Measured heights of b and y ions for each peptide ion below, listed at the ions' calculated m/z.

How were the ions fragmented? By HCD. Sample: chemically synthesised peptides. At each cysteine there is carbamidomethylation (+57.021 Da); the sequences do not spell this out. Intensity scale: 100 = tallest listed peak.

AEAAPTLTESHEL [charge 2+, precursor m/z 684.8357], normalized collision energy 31
132.102 1 y1
201.087 53 b2
261.145 1 y2
272.124 100 b3
343.161 19 b4
398.203 8 y3
440.214 1 b5
485.235 9 y4
513.759 44 y9 2+
541.262 1 b6
549.277 5 y10 2+
614.278 5 y5
654.346 1 b7
715.326 13 y6
828.410 9 y7
929.457 8 y8
1026.510 74 y9
1097.547 7 y10
1168.584 10 y11

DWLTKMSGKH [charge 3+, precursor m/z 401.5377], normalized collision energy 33
156.077 100 y1
284.172 1 y2
302.114 5 b2
341.193 2 y3
344.184 4 y6 2+
394.708 5 y7 2+
428.225 5 y4
451.250 6 y8 2+
544.289 1 y9 2+
559.266 7 y5
687.361 4 y6
788.408 2 y7

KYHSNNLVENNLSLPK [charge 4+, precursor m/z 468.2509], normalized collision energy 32
147.113 18 y1
244.166 100 y2
292.166 2 b2
315.653 1 b5 2+
357.250 12 y3
372.675 15 b6 2+
393.229 1 y7 2+
429.217 54 b7 2+
429.224 54 b3
444.282 54 y4
478.751 24 b8 2+
543.272 14 b9 2+
557.366 9 y5
563.827 4 y10 2+
581.300 1 y15 3+
600.294 13 b10 2+
620.848 1 y11 2+
630.299 1 b5
657.315 9 b11 2+
671.409 2 y6
744.342 7 b6
785.452 1 y7
857.426 12 b7
956.495 8 b8
1085.537 5 b9
1199.580 2 b10

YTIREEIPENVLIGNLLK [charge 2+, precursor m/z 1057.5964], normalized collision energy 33
147.113 38 y1
260.197 28 y2
544.345 60 y5
623.309 32 b10 2+
657.429 25 y6
672.843 100 b11 2+
729.385 23 b12 2+
792.389 60 b6
905.473 96 b7
928.002 42 b16 2+
1209.720 24 y11
1344.679 50 b11
1457.763 59 b12
1570.848 34 b13

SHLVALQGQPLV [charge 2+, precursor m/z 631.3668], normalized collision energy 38
118.086 2 y1
225.098 63 b2
231.170 30 y2
311.190 9 b6 2+
328.223 85 y3
338.182 100 b3
375.219 14 b7 2+
403.730 10 b8 2+
437.251 54 b4
467.759 1 b9 2+
508.288 95 b5
516.285 3 b10 2+
621.372 60 b6
749.430 23 b7
806.452 15 b8
934.510 25 b9

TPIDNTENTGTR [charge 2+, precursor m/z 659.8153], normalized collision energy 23
175.119 9 y1
199.108 26 b2
312.192 31 b3
427.219 32 b4
434.236 9 y4
504.223 9 y9 2+
541.262 12 b5
548.279 16 y5
560.765 27 y10 2+
609.291 100 y11 2+
642.309 43 b6
677.321 22 y6
778.369 28 y7
892.412 28 y8
1007.439 68 y9
1120.523 29 y10

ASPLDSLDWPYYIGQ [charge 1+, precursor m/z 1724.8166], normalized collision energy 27
480.245 4 y4
484.240 2 b5
571.272 2 b6
684.356 4 b7
740.361 100 y6
799.383 15 b8
926.441 31 y7
985.463 46 b9
1041.468 5 y8
1082.515 5 b10
1241.584 2 y10
1245.579 13 b11
1408.642 22 b12
1521.726 25 b13
1566.747 9 y13
1578.747 5 b14

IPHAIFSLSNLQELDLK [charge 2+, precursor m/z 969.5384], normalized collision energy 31
147.113 21 y1
211.144 10 b2
260.197 46 y2
348.203 48 b3
375.224 26 y3
419.240 86 b4
488.308 25 y4
532.324 31 b5
540.795 8 b10 2+
597.338 6 b11 2+
617.350 23 y5
661.367 5 b12 2+
679.393 18 b6
725.888 8 b13 2+
745.409 19 y6
766.425 11 b7
839.944 6 b15 2+
858.493 15 y7
864.470 89 y15 2+
879.509 6 b8
912.996 42 y16 2+
966.541 5 b9
972.536 16 y8
1059.568 43 y9
1080.584 17 b10
1172.652 22 y10
1193.668 14 b11
1259.684 54 y11
1321.726 6 b12
1406.753 100 y12
1450.769 12 b13
1519.837 64 y13
1563.853 4 b14
1590.874 51 y14
1678.880 9 b15
1727.933 23 y15

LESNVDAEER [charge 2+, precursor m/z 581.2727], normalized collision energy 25
243.134 53 b2
304.162 6 y2
330.166 7 b3
433.204 7 y3
460.209 4 y8 2+
504.241 13 y4
524.731 5 y9 2+
543.277 11 b5
619.268 44 y5
718.337 15 y6
832.380 10 y7
919.412 100 y8
1048.454 10 y9

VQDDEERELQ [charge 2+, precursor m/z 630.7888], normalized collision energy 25
147.076 24 y1
228.134 37 b2
260.160 5 y2
343.161 6 b3
389.203 1 y3
458.188 3 b4
501.212 6 b8 2+
545.304 5 y4
557.754 5 b9 2+
581.255 18 y9 2+
587.231 2 b5
674.347 8 y5
716.273 1 b6
803.389 8 y6
872.374 2 b7
918.416 14 y7
1001.417 10 b8
1033.443 100 y8
1114.501 28 b9
1161.502 5 y9

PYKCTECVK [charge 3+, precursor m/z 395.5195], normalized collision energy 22
147.113 14 y1
246.181 2 y2
261.123 8 b2
390.173 12 b6 2+
406.212 11 y3
462.717 29 y7 2+
470.189 9 b7 2+
519.723 8 b8 2+
535.254 18 y4
544.249 100 y8 2+
636.302 8 y5
779.339 2 b6
796.333 21 y6